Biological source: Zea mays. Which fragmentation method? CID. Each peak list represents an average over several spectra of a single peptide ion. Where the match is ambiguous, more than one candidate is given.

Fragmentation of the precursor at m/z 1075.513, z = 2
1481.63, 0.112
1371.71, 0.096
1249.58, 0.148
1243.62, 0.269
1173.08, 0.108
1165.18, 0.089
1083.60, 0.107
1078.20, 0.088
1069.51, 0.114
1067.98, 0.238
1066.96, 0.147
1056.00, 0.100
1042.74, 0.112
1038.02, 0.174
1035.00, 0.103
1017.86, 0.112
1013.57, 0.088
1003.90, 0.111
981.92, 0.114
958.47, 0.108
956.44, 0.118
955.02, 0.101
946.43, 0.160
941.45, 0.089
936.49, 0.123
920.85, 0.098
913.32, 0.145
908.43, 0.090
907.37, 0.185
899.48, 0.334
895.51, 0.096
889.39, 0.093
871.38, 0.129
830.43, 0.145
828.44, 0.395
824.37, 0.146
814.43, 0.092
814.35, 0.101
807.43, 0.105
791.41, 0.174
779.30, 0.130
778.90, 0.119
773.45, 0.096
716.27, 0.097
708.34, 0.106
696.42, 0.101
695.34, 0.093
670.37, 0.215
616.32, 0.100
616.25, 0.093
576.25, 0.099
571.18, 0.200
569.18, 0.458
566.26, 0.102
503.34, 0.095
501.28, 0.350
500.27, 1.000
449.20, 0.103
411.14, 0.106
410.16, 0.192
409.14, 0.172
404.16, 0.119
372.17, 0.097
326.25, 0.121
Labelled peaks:
y4	500.27
y6	670.37
y8	828.44
y9	899.48
y11	1083.60
y12	1243.62
y16²⁺	791.41
b3	409.14
b4	569.18
b6	779.30
b8	907.37
p-NH3²⁺	1066.96
y4 iso1	501.28
Best candidate: M(ox)NFC(cam)PLGAC(cam)ALAGTGLPIDR
Certainty: 90%
Elemental formula: C91H148N26O28S3 | Calculated monoisotopic mass: 2149.0119 Da | Backbone bonds with an ion: 9 of 19 | Residues whose order the peaks leave open: M1-F3, P5-L6, G7-A8, A10-L11, G13-T14, G15-L16, P17-R20